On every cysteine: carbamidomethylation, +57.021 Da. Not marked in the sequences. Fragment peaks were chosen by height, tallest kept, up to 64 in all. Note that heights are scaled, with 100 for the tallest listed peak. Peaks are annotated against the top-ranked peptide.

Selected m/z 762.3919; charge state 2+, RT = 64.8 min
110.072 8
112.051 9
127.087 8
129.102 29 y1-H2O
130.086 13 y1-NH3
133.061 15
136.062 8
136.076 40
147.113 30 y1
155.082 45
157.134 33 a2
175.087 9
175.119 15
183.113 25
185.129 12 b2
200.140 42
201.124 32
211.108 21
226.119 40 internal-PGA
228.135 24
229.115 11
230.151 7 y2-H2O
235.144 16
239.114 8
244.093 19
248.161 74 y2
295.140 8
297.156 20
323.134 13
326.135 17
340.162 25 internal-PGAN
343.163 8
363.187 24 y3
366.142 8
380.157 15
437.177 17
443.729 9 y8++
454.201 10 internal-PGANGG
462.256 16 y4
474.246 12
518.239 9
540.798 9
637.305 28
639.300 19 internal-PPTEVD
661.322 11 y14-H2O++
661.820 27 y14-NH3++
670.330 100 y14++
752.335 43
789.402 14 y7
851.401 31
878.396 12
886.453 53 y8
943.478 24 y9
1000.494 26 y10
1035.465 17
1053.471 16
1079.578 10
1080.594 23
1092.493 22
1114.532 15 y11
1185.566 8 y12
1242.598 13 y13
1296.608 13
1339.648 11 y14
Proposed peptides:
1. AIPGANGGPPTEVDTK: confident
Mods: none
Formula: C65H106N18O24
Theoretical neutral mass: 1522.7627 Da
Share of listed intensity explained: 48%
Cleavages seen: 12 of 15
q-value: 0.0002
Protein match: Calponin-homology (CH) domain-containing protein (fln-2, D0VWL6)
Species: Caenorhabditis elegans

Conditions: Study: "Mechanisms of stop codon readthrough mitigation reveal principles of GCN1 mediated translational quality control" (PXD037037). The study's record names Caenorhabditis elegans and Homo sapiens. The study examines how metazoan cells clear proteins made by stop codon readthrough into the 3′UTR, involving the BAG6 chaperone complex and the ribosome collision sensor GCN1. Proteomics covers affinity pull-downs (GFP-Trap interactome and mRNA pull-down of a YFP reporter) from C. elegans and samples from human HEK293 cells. Cleavage enzyme: trypsin. Spectra were recorded on Q Exactive HF using HCD fragmentation.